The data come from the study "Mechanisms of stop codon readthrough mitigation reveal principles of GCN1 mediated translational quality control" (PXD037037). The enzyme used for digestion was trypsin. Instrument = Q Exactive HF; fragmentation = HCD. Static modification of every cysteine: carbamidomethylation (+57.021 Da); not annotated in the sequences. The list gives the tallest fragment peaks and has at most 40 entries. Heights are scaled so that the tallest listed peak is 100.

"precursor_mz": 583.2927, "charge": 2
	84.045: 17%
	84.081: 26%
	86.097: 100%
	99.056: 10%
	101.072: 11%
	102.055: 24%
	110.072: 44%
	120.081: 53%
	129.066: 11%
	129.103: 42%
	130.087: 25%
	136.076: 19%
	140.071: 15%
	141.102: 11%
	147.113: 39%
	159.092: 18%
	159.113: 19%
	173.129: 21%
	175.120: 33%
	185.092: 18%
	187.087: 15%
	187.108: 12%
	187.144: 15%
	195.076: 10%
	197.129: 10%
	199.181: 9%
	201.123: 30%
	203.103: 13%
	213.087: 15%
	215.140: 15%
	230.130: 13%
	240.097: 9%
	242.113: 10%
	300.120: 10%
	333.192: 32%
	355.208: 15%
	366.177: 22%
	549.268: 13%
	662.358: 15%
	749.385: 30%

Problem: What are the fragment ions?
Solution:
147.113: y1
333.192: y2
549.268: y4
662.358: y5
749.385: y6
129.103: y1-H2O
130.087: y1-NH3
213.087: b2-H2O
300.120: b3-H2O
102.055: a1
203.103: a2
84.045: E-H2O immonium
84.081: K-NH3 immonium
86.097: L/I immonium
159.092: W immonium

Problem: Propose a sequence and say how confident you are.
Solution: ETSVSLTDWK
Probability: 99%
Other contenders: nothing close

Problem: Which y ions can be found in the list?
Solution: y1, y2, y4, y5 and y6.

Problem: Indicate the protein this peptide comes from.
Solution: Multifunctional fusion protein (alh-6, G5EC31, Caenorhabditis elegans), residues 549 to 558.